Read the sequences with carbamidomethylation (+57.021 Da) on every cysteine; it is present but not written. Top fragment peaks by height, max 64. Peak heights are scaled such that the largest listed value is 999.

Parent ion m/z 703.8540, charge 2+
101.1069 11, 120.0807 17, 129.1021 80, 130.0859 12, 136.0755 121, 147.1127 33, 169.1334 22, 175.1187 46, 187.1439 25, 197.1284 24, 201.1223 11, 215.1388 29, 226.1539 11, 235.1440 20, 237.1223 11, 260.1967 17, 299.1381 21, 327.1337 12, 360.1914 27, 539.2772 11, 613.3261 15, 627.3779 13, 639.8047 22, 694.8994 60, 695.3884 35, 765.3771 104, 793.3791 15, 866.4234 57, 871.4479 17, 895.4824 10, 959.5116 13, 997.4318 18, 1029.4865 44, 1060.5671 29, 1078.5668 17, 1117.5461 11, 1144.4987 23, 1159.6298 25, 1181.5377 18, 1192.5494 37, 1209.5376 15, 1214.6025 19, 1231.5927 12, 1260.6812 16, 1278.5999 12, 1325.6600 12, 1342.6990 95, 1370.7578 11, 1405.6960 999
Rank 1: KPDEM(ox)YPLLER
Est. probability: 90%
PTMs: oxidation on M5
Molecular formula: C62H99N15O20S
Monoisotopic mass: 1405.6912 Da
Mass error: +1.6 ppm
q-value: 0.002
Peak annotations:
101.1069 11 = a1, 120.0807 17 = ?, 129.1021 80 = ?, 130.0859 12 = ?, 136.0755 121 = Y immonium, 147.1127 33 = ?, 169.1334 22 = ?, 175.1187 46 = y1, 187.1439 25 = ?, 197.1284 24 = ?, 201.1223 11 = ?, 215.1388 29 = ?, 226.1539 11 = b2, 235.1440 20 = ?, 237.1223 11 = ?, 260.1967 17 = ?, 299.1381 21 = ?, 327.1337 12 = ?, 360.1914 27 = ?, 539.2772 11 = ?, 613.3261 15 = ?, 627.3779 13 = y5, 639.8047 22 = y10^2, 694.8994 60 = ?, 695.3884 35 = ?, 765.3771 104 = ?, 793.3791 15 = ?, 866.4234 57 = ?, 871.4479 17 = ?, 895.4824 10 = ?, 959.5116 13 = ?, 997.4318 18 = ?, 1029.4865 44 = ?, 1060.5671 29 = ?, 1078.5668 17 = ?, 1117.5461 11 = y9-CH4SO, 1144.4987 23 = ?, 1159.6298 25 = ?, 1181.5377 18 = y9, 1192.5494 37 = ?, 1209.5376 15 = ?, 1214.6025 19 = y10-CH4SO, 1231.5927 12 = ?, 1260.6812 16 = ?, 1278.5999 12 = y10, 1325.6600 12 = ?, 1342.6990 95 = ?, 1370.7578 11 = ?, 1405.6960 999 = ?

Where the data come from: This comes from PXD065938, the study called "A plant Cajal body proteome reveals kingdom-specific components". The sample originates from Nicotiana benthamiana. Sample details: material: leaf nuclear fractions and isolated Cajal bodies; extract: fluorescence-activated sorted nuclei and particles, crosslink reversed; method: label-free, Orbitrap Exploris 480, top20 HCD; pooled peak list. The protease used was trypsin. The peak lists were processed by MaxQuant, which moves fragments of known charge to their 1+ m/z.